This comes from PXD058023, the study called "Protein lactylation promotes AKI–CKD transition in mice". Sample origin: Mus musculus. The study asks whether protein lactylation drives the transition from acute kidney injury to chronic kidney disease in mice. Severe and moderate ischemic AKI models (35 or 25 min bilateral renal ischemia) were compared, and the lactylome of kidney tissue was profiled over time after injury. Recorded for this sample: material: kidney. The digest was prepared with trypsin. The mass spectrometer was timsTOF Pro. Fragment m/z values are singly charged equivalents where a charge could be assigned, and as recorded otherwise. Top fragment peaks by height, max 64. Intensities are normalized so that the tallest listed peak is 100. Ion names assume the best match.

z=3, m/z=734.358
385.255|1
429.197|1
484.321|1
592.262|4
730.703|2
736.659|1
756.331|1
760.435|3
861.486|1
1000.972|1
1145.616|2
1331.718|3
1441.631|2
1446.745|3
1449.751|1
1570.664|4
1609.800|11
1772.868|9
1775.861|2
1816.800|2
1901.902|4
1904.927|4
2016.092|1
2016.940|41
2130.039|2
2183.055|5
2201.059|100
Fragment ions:
  385.255 y3+
  429.197 b4+
  484.321 y4+
  592.262 b5+
  760.435 y6+
  861.486 y7+
  1145.616 y9+
  1331.718 y10+
  1441.631 b11+
  1446.745 y11+
  1570.664 b12+
  1609.800 y12+
  1772.868 y13+
  1816.800 b14+
  1901.902 y14+
  2016.940 y15+
  2130.039 y16+
  2201.059 precursor+
Candidate: ALDEYYDK[+58.0055]HFTEFVPLR, probability 0.75
Neutral mass: 2200.052 Da